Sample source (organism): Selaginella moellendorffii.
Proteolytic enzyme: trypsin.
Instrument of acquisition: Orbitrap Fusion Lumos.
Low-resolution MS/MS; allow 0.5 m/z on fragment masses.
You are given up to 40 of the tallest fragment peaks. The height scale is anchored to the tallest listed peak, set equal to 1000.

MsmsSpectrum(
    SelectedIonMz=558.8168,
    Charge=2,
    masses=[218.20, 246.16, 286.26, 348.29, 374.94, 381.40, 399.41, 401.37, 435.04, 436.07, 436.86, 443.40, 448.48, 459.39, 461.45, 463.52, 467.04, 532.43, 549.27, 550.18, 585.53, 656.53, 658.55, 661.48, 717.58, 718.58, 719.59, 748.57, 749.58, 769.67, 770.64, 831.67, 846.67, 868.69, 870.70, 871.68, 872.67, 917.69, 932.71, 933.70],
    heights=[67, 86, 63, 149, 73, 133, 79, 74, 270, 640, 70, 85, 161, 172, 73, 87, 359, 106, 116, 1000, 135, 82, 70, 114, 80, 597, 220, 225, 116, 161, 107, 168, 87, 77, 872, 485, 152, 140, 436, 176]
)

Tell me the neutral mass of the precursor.
1115.619 Da. Working: subtract the proton mass 1.00728 from the m/z, then multiply by 2.

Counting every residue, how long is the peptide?
11 residues.

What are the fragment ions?
b3	286.26
y3	348.29
b4-H2O	381.40
b4	399.41
y4-H2O	443.40
y4	461.45
y9²⁺	467.04
y5	532.43
p-H2O²⁺	550.18
b6	585.53
b7	656.53
y6	661.48
y7	718.58
y7 isotope	719.59
b8	769.67
y8	831.67
y9	932.71
y9 isotope	933.70

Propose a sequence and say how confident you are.
* AITLGEALNSK, near certain, 99%